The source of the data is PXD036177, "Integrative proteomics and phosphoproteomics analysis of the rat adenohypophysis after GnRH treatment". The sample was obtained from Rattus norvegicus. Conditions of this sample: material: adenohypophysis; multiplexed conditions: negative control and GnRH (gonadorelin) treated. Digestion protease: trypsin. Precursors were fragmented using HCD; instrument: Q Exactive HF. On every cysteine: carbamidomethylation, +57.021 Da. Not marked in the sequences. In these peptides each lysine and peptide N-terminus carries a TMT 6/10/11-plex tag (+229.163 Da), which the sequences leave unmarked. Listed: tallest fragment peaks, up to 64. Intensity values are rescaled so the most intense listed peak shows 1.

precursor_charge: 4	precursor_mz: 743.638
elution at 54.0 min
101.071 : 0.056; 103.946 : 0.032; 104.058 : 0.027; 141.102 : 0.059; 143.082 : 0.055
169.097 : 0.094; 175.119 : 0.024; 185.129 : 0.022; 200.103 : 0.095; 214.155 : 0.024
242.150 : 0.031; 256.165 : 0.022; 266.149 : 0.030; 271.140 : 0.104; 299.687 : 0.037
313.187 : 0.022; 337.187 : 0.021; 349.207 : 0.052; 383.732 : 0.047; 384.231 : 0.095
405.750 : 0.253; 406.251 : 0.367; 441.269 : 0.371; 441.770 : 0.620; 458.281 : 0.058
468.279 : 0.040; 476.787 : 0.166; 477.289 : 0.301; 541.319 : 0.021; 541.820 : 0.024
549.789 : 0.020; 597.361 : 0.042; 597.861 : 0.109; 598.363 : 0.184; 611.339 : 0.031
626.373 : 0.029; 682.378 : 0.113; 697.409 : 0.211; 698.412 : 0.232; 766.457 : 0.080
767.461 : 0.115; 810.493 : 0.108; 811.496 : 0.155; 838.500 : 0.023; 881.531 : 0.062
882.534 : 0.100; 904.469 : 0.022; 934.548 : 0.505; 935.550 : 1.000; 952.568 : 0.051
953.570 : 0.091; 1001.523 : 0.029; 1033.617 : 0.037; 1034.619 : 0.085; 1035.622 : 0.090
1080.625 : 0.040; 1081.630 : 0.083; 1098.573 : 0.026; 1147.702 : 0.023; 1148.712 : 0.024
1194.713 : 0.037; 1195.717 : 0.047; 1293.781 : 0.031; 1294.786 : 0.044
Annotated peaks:
| m/z | ion |
|---|---|
| 175.119 | y1+ |
| 549.789 | y9++ |
| 611.339 | b3+ |
| 682.378 | b4+ |
| 904.469 | y7+ |
| 1001.523 | y8+ |
| 1098.573 | y9+ |
Top candidate: FAYAPPALEDAPSVASGPPPFGLEWR
Posterior probability: 0.60
Competing matches: another sequence or form (0.40)
Neutral mass: 2970.523 Da